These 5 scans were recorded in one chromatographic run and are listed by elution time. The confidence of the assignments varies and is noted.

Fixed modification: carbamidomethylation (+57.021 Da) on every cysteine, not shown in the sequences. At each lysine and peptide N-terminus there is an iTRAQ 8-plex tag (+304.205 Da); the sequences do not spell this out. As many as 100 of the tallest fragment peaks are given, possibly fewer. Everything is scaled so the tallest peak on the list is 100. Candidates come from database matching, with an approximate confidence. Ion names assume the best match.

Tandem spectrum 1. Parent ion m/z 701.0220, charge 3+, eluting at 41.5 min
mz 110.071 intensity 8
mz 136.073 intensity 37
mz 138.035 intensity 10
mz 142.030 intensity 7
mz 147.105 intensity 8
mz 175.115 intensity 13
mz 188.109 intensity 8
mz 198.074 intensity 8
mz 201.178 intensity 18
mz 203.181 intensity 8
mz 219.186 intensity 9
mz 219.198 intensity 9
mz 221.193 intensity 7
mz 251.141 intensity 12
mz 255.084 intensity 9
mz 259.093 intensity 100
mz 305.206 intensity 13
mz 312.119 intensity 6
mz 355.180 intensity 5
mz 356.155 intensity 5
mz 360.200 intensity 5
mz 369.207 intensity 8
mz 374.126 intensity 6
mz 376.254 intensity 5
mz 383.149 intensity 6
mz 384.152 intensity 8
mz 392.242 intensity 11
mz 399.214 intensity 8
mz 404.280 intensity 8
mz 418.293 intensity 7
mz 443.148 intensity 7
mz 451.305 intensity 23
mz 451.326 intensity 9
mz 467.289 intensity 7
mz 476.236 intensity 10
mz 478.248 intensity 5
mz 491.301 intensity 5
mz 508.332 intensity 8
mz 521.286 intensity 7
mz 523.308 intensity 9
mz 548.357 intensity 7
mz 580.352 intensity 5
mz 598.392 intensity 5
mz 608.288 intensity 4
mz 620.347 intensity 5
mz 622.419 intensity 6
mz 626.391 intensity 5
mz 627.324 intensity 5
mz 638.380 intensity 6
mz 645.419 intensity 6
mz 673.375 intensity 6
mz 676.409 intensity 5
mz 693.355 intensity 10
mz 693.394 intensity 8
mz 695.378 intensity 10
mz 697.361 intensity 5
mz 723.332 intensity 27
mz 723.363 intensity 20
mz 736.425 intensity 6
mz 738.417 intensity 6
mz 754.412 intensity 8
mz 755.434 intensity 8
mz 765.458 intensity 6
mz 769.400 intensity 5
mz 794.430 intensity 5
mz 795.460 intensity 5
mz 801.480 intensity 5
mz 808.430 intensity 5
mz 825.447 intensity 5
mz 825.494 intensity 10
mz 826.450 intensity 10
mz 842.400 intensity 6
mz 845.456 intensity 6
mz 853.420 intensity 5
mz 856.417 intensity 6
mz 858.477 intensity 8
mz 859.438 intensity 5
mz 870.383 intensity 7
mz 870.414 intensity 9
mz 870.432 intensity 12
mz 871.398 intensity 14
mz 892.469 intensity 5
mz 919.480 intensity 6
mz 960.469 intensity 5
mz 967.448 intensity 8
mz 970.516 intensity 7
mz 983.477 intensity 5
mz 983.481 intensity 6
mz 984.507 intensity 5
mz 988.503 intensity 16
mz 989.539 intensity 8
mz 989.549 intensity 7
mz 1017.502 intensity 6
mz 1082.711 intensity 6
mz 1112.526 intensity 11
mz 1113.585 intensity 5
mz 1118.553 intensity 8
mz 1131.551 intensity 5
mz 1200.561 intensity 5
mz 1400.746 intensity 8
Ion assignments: 175.115 (y1 +R), 399.214 (y3 +SH), 754.412 (y6 +ELI), 825.447 (y7 +A), 988.503 (y8 +Y), 392.242 (b1 +S), 521.286 (b2 +E), 723.332 (b4 +SD), 870.414 (b5 +F), 983.481 (b6 +L), 1112.526 (b7 +E), 369.207 (y6-NH3^2+), 808.430 (y7-NH3), 970.516 (y8-H2O), 110.071 (immonium H), 136.073 (immonium Y), 305.206 (tag ion), 826.450 (y7 M+1)
Peptide: SESDFLEYAELISHR with an M+1 precursor (0.99)
Observed mass: 2100.044 Da (M+1 peak) | Order taken from the database: S3-D4, E10-I12, S13-H14

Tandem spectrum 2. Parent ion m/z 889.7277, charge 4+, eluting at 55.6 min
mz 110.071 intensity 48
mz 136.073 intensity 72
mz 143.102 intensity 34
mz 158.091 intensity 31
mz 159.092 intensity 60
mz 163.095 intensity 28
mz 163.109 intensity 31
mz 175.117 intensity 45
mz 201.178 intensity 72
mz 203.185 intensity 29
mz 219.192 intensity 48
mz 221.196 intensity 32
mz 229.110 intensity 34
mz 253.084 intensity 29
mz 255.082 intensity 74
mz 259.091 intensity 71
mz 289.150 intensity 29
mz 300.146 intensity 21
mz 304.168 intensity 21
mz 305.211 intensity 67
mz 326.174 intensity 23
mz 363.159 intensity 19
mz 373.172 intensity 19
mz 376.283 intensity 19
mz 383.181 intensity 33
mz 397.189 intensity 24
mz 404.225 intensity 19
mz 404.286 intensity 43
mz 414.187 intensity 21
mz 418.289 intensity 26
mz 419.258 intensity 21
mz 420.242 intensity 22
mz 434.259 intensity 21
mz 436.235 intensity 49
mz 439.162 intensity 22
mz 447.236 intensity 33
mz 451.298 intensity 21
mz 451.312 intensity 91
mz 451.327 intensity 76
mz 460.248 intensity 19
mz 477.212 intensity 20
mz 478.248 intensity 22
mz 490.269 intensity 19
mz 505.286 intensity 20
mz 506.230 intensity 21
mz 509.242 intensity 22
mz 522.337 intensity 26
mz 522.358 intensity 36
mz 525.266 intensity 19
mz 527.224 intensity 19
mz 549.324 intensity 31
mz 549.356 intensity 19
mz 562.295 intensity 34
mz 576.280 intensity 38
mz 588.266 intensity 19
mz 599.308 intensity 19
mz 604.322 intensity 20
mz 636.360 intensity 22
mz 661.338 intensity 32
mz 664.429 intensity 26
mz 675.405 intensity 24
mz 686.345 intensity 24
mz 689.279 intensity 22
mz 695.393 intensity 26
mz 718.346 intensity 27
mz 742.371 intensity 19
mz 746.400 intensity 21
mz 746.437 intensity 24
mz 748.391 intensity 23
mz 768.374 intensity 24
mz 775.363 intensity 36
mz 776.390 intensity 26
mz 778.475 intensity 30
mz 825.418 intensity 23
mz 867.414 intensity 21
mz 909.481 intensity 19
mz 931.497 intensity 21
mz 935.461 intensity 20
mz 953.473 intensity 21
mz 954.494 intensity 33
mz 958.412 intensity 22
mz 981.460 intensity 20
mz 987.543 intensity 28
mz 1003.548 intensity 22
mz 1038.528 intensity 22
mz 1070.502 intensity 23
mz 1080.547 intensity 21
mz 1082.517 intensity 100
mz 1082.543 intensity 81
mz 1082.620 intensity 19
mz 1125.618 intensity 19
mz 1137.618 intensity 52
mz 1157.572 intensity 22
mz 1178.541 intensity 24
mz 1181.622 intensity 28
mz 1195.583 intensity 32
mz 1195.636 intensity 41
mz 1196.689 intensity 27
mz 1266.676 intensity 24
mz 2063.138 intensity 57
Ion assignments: 451.312 (y1 +K), 522.358 (y2 +A), 1003.548 (y16^2+), 2063.138 (y17 +G), 636.360 (b3 +MIS), 953.473 (b6 +TSE), 1082.543 (b7 +E), 1195.636 (b8 +I), 1266.676 (b9 +A), 305.211 (tag ion)
Peptide: MISTSEEIAQVGTISAN(+0.98)GEREIGELIAK (0.40); alternatively other (0.60)
Observed mass: 3554.882 Da

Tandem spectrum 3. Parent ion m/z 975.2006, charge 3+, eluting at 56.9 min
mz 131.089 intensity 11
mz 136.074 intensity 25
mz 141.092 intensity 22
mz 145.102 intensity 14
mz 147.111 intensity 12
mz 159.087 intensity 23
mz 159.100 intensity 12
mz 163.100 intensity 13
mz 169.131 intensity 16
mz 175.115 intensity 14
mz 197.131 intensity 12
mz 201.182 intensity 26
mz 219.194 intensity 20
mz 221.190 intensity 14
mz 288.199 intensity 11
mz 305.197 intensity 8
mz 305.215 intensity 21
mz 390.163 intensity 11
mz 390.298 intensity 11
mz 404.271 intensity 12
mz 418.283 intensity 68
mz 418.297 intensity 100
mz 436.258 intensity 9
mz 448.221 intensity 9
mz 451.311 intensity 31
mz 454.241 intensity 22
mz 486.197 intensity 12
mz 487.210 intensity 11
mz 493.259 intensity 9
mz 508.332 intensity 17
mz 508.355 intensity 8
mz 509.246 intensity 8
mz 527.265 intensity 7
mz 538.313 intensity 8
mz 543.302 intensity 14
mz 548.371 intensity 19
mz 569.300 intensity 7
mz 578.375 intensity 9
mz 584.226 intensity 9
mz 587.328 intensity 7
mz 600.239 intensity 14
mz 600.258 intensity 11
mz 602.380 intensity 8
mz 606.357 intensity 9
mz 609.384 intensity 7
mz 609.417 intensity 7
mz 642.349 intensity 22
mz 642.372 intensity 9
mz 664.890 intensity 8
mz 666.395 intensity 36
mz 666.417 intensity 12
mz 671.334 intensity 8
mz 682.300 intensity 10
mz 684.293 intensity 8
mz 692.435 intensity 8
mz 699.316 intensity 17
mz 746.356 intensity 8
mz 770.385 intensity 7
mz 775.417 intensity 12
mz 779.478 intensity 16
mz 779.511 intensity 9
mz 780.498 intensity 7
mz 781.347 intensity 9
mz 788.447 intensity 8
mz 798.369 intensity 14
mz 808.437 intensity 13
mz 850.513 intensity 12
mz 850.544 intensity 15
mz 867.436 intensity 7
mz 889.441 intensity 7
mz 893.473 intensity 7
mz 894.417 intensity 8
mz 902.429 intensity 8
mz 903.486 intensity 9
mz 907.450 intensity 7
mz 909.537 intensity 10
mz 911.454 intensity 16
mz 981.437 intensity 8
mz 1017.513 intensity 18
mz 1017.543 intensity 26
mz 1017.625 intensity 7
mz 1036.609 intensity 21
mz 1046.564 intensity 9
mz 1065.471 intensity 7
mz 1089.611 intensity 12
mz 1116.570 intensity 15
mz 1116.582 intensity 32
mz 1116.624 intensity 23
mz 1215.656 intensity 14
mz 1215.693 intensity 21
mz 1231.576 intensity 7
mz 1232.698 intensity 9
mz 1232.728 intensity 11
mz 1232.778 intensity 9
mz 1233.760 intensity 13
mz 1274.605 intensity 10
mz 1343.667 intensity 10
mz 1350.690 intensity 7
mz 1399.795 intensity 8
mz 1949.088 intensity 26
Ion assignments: 451.311 (y1 +K), 508.332 (y2 +G), 609.384 (y3 +T), 305.197 (y3^2+), 666.417 (y4 +G), 779.478 (y5 +I), 850.544 (y6 +A), 1036.609 (y7 +W), 1232.728 (y9 +PV), 418.297 (b1 +I), 602.380 (b3 +PS), 788.447 (b4 +W), 903.486 (b5 +N(+0.98)), 1017.543 (b6 +N), 1116.582 (b7 +V), 1215.656 (b8 +V), 1399.795 (b10 +LA), 1215.693 (y9-NH3), 390.298 (a1), 390.163 (internal YEP), 454.241 (internal PVWA), 486.197 (internal PSWN(+0.98)), 600.239 (internal PSWN(+0.98)N), 136.074 (immonium Y), 305.215 (tag ion)
Peptide: IPSWN(+0.98)NVVLAYEPVWAIGTGK (0.95)
Error: -10.4 ppm | Observed mass: 2922.580 Da | Order taken from the database: P2-S3, L9-A10, Y11-E12, P13-V14

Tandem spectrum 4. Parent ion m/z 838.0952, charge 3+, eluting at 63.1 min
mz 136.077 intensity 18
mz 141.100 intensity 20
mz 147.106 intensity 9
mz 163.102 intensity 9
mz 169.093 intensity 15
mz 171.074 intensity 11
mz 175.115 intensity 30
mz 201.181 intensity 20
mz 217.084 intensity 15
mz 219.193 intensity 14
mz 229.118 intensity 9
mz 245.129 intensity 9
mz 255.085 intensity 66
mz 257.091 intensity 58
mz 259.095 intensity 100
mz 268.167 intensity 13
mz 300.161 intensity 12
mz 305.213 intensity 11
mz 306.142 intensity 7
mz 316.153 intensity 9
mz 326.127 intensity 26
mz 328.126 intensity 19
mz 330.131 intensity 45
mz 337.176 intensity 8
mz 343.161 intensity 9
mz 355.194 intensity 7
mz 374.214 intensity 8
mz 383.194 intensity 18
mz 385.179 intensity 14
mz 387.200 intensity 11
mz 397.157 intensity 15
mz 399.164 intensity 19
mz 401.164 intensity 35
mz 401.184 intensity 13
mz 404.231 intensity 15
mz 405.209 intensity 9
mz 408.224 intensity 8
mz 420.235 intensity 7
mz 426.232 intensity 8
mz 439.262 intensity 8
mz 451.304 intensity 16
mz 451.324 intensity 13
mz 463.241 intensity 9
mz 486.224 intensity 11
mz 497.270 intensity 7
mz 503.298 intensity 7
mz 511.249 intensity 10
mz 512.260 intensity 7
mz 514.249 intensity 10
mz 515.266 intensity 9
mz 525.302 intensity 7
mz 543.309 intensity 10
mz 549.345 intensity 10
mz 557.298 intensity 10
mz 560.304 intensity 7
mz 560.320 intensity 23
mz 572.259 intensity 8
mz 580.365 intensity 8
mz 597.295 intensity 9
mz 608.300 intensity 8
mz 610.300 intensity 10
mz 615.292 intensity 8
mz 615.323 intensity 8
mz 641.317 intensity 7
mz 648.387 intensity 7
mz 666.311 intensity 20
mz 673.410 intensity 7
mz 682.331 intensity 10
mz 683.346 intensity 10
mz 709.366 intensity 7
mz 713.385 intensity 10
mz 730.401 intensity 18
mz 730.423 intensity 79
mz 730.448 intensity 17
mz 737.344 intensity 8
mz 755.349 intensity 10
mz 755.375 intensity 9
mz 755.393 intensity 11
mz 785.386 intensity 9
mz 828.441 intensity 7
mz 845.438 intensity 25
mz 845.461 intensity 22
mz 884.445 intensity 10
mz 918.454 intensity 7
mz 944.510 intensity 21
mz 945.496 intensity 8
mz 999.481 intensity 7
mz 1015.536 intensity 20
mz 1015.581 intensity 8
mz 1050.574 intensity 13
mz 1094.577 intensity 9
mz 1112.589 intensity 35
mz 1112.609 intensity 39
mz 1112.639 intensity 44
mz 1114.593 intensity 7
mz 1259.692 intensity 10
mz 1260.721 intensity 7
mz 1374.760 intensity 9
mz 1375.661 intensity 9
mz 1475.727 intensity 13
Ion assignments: 374.214 (y3 +QAR), 245.129 (y4^2+ +D), 785.386 (y7 +AQP), 884.445 (y8 +V), 999.481 (y9 +D), 549.345 (b2 +ML), 608.300 (y11-H2O^2+), 1260.721 (b9-H2O), 305.213 (tag ion)
Peptide: MLVGM(+15.99)VDVIFSDVAQPDQAR with an M+1 precursor (0.15); alternatively M(+15.99)LVGMVDVIFSDVAQPDQAR with an M+1 precursor (0.10); alternatively other (0.75)
Observed mass: 2511.264 Da (M+1 peak)

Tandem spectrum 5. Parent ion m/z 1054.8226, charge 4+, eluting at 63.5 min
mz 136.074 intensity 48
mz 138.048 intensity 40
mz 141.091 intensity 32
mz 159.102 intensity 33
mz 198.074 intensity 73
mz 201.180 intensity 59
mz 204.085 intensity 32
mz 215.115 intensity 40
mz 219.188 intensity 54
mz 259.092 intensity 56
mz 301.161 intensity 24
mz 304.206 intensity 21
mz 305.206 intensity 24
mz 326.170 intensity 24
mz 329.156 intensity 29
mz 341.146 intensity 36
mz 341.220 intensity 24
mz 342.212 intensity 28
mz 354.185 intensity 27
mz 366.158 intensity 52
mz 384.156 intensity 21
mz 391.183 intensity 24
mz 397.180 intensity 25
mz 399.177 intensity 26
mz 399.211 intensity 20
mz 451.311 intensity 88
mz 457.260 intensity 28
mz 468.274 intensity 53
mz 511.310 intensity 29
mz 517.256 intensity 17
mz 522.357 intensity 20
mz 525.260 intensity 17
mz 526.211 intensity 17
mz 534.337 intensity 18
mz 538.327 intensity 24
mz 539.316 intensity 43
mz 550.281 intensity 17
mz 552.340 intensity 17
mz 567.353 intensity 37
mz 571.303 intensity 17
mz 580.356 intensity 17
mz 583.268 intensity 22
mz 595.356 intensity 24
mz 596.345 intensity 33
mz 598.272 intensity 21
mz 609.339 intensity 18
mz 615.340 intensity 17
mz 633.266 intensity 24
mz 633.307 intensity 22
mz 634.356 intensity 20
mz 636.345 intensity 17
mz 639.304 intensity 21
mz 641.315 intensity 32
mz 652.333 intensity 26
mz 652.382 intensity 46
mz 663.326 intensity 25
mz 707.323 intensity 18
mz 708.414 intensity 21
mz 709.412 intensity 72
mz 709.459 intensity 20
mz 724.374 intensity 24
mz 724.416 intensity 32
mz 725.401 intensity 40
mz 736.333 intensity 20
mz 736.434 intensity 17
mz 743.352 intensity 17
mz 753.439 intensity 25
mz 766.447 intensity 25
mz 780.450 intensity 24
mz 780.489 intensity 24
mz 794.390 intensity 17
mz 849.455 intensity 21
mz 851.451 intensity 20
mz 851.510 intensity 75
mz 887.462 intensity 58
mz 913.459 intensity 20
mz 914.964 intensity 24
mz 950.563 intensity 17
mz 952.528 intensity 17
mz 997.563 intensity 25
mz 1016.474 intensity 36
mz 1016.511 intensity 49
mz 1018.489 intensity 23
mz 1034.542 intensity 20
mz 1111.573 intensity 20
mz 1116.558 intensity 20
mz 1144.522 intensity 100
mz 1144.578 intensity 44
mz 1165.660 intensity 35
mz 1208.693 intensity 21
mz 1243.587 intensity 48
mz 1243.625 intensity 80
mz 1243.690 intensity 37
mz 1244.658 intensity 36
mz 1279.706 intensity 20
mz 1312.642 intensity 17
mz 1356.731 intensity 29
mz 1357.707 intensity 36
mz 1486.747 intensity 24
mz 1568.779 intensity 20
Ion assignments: 451.311 (y1 +K), 652.382 (y4 +GGS), 709.412 (y5 +G), 780.450 (y6 +A), 851.510 (y7 +A), 950.563 (y8 +V), 1165.660 (y10 +NT), 468.274 (b1 +Y), 539.316 (b2 +A), 596.345 (b3 +G), 887.462 (b5 +QY), 1016.511 (b6 +E), 1144.578 (b7 +Q), 1243.625 (b8 +V), 1356.731 (b9 +L), 1568.779 (b11-H2O), 511.310 (a2), 341.220 (internal QVL), 136.074 (immonium Y)
Peptide: YAGQYEQVLETQIAGVIIQATQLDINTVAAGGGSK with an M+1 precursor (0.75); alternatively YAGQYEQVLETQ(+0.98)IAGVIIQATQLDINTVAAGGGSK (0.05); alternatively other (0.20)
Observed mass: 4215.261 Da (M+1 peak)

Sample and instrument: The sample originates from Arachis hypogaea. The sample: run type: fraction series; material: shell; extract: high-pH reversed-phase peptide fraction; itraq channels: mixed treatment conditions. The proteins were cleaved with trypsin. Acquisition instrument: TripleTOF 5600.